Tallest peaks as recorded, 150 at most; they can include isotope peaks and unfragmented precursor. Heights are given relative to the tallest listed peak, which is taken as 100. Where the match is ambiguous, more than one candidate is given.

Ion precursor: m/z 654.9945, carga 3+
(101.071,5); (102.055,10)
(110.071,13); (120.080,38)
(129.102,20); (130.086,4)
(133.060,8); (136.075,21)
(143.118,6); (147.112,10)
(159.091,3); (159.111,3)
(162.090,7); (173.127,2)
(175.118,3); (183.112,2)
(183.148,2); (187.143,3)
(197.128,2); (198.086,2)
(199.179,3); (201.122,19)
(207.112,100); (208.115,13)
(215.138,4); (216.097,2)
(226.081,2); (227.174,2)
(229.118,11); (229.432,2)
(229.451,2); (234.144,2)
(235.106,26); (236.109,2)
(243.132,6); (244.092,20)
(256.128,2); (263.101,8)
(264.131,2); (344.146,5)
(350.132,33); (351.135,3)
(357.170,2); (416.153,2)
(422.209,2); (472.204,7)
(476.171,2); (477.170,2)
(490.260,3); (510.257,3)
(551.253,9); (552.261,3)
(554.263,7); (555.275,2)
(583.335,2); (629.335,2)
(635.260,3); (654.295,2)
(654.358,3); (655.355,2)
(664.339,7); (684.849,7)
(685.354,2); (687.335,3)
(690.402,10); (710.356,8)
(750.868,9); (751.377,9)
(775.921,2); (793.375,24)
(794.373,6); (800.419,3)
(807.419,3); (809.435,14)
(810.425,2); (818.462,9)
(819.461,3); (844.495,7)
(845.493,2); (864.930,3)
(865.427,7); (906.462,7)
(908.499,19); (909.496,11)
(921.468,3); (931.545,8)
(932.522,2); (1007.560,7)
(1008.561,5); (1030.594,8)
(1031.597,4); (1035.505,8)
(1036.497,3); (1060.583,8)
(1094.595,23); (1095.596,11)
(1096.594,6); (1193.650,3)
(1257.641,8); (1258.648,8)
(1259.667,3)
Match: SFDIDQYSVVVRPM[Oxidation]YK
Probability correct: 99%
Lower-ranked matches: none close
Chemical formula: C89H135N21O27S
Theoretical neutral mass: 1961.9557 Da
Share of listed intensity explained: 68%
Bonds covered: 11 of 15
Source protein: Maltoporin (lamB, Q56652)
Position in protein: 312-327
Neutral mass: 1961.962 Da
Residues the ladder does not order: S1-F2, D5-Q6, P13-Y15
Fragment assignments: 101.07: immonium Q | 120.08: immonium F | 129.10: y1-H2O | 130.09: y1-NH3 | 136.08: immonium Y | 147.11: y1 | 201.12: internal-DI-CO | 207.11: a2 | 208.12: a2 13C | 216.10: internal-DQ-CO | 229.12: internal-DI | 235.11: b2 | 236.11: b2 13C | 244.09: internal-DQ | 263.10: internal-FD | 344.15: internal-DID | 350.13: b3 | 351.14: b3 13C | 472.20: internal-DIDQ | 490.26: y4-CH4SO | 554.26: y4 | 629.34: y10²⁺ | 684.85: y11-NH3²⁺ | 685.35: y11-NH3²⁺ 13C | 710.36: y5 | 750.87: y12²⁺ | 751.38: y12²⁺ 13C | 807.42: y13²⁺ | 809.44: y6 | 844.50: y7-CH4SO | 845.49: y7-CH4SO 13C | 864.93: y14²⁺ | 908.50: y7 | 909.50: y7 13C | 1007.56: y8 | 1008.56: y8 13C | 1030.59: y9-CH4SO | 1031.60: y9-CH4SO 13C | 1094.60: y9 | 1095.60: y9 13C | 1096.59: y9 13C2 | 1257.64: y10 | 1258.65: y10 13C

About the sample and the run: Organism(s): Vibrio cholerae O1 biovar El Tor str. N16961. Peptides were generated by digestion with trypsin. The mass spectrometer used was Q Exactive Plus, with HCD as the fragmentation method.